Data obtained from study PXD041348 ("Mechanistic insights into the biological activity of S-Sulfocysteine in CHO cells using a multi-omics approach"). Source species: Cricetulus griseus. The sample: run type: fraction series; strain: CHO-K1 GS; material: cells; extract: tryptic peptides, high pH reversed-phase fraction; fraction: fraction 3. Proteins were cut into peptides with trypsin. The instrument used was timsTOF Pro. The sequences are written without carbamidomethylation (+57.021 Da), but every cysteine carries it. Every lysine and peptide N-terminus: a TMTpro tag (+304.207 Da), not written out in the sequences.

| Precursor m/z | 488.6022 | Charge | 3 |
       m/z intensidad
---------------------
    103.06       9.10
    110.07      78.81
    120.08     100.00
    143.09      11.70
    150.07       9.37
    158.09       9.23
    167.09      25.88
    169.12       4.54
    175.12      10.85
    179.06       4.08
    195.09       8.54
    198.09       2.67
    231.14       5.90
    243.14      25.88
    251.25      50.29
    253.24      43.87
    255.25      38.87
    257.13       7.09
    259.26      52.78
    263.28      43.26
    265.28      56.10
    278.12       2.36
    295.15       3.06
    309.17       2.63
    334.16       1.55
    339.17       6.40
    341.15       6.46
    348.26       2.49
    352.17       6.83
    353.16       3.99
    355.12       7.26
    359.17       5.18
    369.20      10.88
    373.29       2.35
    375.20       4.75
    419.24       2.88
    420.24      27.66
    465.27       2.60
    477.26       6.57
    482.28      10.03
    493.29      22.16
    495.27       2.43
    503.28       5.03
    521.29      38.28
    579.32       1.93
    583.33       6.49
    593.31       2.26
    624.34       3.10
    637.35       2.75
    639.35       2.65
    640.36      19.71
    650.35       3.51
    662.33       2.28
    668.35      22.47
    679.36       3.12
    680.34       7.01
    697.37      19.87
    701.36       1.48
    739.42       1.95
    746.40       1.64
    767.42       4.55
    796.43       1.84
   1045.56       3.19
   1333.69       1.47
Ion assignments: 175.12 y1, 369.20 y3, 482.28 y4, 583.33 y5, 697.37 y6, 796.43 y7, 420.24 b1, 521.29 b2, 668.35 b3, 767.42 b4, 158.09 y1-NH3, 295.15 y2-NH3, 352.17 y3-NH3, 679.36 y6-H2O, 680.34 y6-NH3, 503.28 b2-H2O, 650.35 b3-H2O, 493.29 a2, 640.36 a3, 167.09 int GH-CO, 195.09 int GH, 110.07 imm(H), 120.08 imm(F)
Match: DTFVNTIGHR [99%]
Mods: only the fixed ones | Molecular formula: C58[13C]7H103N17[15N]2O19 | Calculated monoisotopic mass: 1462.7853 Da | Mass error: -0.4 ppm | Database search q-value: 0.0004 | Measured neutral mass: 1462.785 Da | Order taken from the database: G8-H9